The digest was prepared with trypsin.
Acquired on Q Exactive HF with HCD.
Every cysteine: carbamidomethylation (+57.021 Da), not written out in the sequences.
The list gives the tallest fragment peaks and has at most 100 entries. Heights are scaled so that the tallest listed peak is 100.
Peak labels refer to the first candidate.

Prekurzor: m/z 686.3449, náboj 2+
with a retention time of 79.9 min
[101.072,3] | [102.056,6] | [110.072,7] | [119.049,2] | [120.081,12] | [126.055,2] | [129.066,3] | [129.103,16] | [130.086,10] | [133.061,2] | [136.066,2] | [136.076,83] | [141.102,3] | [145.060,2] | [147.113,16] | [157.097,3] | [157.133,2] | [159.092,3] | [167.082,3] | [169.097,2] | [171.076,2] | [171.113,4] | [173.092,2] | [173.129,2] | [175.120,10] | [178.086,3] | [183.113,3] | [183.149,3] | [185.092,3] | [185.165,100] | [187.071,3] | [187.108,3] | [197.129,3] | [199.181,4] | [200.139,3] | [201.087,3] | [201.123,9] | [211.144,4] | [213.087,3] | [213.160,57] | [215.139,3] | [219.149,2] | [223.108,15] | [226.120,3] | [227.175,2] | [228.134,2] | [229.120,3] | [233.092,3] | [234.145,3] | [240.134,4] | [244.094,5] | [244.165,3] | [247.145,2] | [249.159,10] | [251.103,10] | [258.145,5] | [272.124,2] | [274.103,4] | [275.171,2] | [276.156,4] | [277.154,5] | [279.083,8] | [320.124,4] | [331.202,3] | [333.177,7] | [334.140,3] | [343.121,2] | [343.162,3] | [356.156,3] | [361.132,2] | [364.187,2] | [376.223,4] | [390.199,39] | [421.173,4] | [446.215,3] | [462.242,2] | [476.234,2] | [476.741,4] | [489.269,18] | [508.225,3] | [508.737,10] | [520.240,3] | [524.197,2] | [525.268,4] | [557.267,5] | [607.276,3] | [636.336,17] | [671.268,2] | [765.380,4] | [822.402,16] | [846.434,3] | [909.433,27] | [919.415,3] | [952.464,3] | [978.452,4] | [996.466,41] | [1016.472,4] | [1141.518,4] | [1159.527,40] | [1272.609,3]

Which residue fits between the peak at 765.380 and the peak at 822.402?
Between the peaks lies a gap of 57.022, matching glycine (G), for which the residue mass is 57.021.

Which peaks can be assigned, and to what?
- y1 +K, 147.113
- y2 +E, 276.156
- y3 +G, 333.177
- y4 +G, 390.199
- y5 +V, 489.269
- y6 +F, 636.336
- y7 +E, 765.380
- y8 +G, 822.402
- y9 +S, 909.433
- y10 +S, 996.466
- y11 +Y, 1159.527
- y12 +L, 1272.609
- b2 +VL, 213.160
- b3 +Y, 376.223
- y1-H2O, 129.103
- y1-NH3, 130.086
- y2-H2O, 258.145
- y9-H2O++, 446.215
- y10-H2O, 978.452
- y11-H2O, 1141.518
- a2, 185.165
- internal SG, 145.060
- internal VG, 157.097
- internal GE, 187.071
- internal FV-CO, 219.149
- internal YS-CO, 223.108
- internal YS-H2O, 233.092
- internal GGE, 244.094
- internal FV, 247.145
- internal LY-CO, 249.159
- internal YS, 251.103
- internal SGE, 274.103
- internal LY, 277.154
- internal GEF, 334.140
- internal VGGE, 343.162
- internal LYS, 364.187
- internal SGEF, 421.173
- imm E, 102.056
- imm F, 120.081
- imm Y, 136.076

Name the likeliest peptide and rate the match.
VLYSSGEFVGGEK (almost certain)